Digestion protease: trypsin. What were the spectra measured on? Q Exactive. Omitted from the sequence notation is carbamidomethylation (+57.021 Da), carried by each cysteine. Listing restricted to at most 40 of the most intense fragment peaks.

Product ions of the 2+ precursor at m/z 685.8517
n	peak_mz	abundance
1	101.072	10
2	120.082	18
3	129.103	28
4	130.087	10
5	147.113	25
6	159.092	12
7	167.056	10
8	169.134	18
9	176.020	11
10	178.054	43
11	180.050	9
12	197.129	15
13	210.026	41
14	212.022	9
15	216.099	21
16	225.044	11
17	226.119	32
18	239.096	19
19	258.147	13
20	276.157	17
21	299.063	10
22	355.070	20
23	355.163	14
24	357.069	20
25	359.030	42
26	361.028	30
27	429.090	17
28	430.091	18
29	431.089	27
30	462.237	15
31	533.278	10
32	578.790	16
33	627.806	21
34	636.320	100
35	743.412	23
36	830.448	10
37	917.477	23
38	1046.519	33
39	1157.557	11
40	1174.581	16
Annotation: 101.07 = imm(Q), 129.10 = y1-H2O, 130.09 = y1-NH3, 147.11 = y1, 159.09 = imm(W), 169.13 = a2, 197.13 = b2, 226.12 = int. PQ, 258.15 = y2-H2O, 276.16 = y2, 355.16 = int. PQE, 462.24 = y3, 533.28 = y4, 578.79 = y10-H2O++, 627.81 = y11-NH3++, 636.32 = y11++, 743.41 = y6, 830.45 = y7, 917.48 = y8, 1046.52 = y9, 1157.56 = y10-NH3, 1174.58 = y10
Candidates, best first: {"VPQESSPLAWEK": 0.99}
PTMs: none | Molecular formula: C62H95N15O20 | Monoisotopic mass: 1369.6878 Da | Mass error: +0.8 ppm | Bonds covered: 10 of 11 | Observed mass: 1369.689 Da | Order not shown by the fragments: P7-L8